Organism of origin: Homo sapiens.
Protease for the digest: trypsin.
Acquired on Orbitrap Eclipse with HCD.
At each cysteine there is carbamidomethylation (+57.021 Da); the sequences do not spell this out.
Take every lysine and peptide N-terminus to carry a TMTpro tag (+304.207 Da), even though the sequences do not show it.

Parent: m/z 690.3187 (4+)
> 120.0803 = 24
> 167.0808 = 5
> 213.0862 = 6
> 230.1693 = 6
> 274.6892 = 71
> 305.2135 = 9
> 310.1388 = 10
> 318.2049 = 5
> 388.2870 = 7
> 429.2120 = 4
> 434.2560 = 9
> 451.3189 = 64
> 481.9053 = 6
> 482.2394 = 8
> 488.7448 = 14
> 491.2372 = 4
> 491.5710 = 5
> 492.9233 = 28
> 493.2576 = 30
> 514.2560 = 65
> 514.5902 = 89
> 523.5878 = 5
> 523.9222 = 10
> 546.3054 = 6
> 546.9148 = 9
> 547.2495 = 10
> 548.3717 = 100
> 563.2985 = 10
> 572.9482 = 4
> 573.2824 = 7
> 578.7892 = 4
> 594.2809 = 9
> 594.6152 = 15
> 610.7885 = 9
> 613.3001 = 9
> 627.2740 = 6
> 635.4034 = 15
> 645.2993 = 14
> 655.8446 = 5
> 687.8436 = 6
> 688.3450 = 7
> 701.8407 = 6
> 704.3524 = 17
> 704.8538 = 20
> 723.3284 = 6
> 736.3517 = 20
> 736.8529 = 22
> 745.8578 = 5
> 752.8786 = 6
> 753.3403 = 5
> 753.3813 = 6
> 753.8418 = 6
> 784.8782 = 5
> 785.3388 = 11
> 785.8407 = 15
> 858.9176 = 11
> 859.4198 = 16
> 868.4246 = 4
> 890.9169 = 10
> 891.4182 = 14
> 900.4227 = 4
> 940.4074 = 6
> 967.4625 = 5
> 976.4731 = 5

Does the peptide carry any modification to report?
Modified: yes (oxidation on M7, phosphorylation on S8 and phosphorylation on S10).

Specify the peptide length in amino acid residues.
The peptide is 17 residues long.

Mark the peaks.
451.3189 y1, 548.3717 y2, 274.6892 y2^2, 635.4034 y3, 318.2049 y3^2, 546.3054 y7^2, 434.2560 b1, 563.2985 b2, 723.3284 b3, 976.4731 b5, 488.7448 b5^2, 610.7885 b7^2, 645.2993 b8-H3PO4^2, 701.8407 b9-H3PO4^2, 785.3388 b10-H3PO4^2, 310.1388 internal PPD, 120.0803 F immonium, 305.2135 tag ion, 785.8407 b10-H3PO4^2 M+1

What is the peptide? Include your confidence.
EECPRPM(+15.99)S(+79.97)IS(+79.97)PPDFSPK (99%)

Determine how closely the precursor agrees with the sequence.
The theoretical m/z is 690.3183, which gives an error of +0.6 ppm.